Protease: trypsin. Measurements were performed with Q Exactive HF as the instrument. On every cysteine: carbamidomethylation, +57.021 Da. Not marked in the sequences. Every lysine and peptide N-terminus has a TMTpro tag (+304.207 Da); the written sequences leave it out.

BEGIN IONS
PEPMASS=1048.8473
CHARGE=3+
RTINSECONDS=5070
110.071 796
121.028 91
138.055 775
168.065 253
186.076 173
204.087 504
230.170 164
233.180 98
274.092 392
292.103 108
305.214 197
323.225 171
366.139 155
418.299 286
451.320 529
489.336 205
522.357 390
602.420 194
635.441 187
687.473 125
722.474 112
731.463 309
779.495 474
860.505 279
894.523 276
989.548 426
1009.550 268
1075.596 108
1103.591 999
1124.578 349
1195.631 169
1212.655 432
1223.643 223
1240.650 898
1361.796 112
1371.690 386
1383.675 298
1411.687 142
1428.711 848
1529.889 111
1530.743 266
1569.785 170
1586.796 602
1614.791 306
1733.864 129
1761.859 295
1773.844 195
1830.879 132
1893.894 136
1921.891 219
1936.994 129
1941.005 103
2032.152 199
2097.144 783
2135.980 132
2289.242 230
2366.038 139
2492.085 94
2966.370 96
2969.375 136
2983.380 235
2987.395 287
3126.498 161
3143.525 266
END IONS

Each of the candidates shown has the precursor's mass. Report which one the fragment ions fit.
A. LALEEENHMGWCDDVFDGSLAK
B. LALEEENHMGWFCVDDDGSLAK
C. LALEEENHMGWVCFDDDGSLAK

B: LALEEENHMGWFCVDDDGSLAK.

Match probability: 0.99
Fragment ions: b7 = 1103.591, b8 = 1240.650, b10 = 1428.711, immonium H = 110.071, a11 = 1586.796, y1 = 451.320, y5 = 779.495, a8 = 1212.655, b6 = 989.548, y2 = 522.357, b9 = 1371.690, y8 = 1124.578, b4 = 731.463, b11 = 1614.791, y10 = 1383.675, b12 = 1761.859, b1 = 418.299, b5 = 860.505, y6 = 894.523, y7 = 1009.550, y11 = 1530.743, y9 = 1223.643, b13 = 1921.891, b2 = 489.336, cleaved tag = 305.214, y13 = 1773.844, b3 = 602.420, y3 = 635.441, b10-NH3 = 1411.687, b17 = 2366.038, a13 = 1893.894, b15 = 2135.980, a12 = 1733.864, y4 = 722.474, a7 = 1075.596, b19-H2O = 2492.085